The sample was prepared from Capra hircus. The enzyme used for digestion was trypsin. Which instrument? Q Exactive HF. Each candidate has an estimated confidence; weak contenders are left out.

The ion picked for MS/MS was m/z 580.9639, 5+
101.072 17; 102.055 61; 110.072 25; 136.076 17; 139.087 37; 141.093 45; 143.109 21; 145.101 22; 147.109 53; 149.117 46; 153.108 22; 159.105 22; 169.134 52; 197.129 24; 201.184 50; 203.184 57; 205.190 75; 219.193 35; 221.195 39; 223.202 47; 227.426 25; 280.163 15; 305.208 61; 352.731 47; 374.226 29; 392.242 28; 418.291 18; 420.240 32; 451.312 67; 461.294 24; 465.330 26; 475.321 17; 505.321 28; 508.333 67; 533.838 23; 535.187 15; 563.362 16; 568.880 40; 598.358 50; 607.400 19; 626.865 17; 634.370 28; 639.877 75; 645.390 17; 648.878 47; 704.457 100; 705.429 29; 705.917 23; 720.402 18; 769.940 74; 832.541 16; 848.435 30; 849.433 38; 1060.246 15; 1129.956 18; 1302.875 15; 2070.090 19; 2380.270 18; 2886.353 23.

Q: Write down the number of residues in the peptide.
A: Number of residues: 15.

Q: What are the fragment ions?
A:
- 451.31: y1 +K(itraq8)
- 508.33: y2 +G
- 607.40: y3 +V
- 704.46: y4 +P
- 352.73: y4²⁺
- 568.88: y5²⁺ +K(itraq8)
- 392.24: b1 +(itraq8)-S
- 505.32: b2 +L
- 634.37: b3 +E
- 533.84: b4²⁺ +K(itraq8)
- 598.36: b5²⁺ +E
- 648.88: b6²⁺ +T
- 705.43: b7²⁺ +L
- 769.94: b8²⁺ +E
- 639.88: b6-H2O²⁺
- 102.06: immonium E
- 305.21: whole tag

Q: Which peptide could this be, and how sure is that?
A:
1) (itraq8)-SLEK(itraq8)ETLELLK(itraq8)PVGK(itraq8), 99%

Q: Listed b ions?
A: b1, b2, b3, b4, b5, b6, b7 and b8.

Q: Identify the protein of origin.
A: Nestin (A0A8C2NH44), residues 615 to 629 (other genes whose proteins hold it: 1).

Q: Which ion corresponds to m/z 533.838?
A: At m/z 533.838 the ion is b4²⁺, which denotes the first 4 residues (SLEK), charge 2+.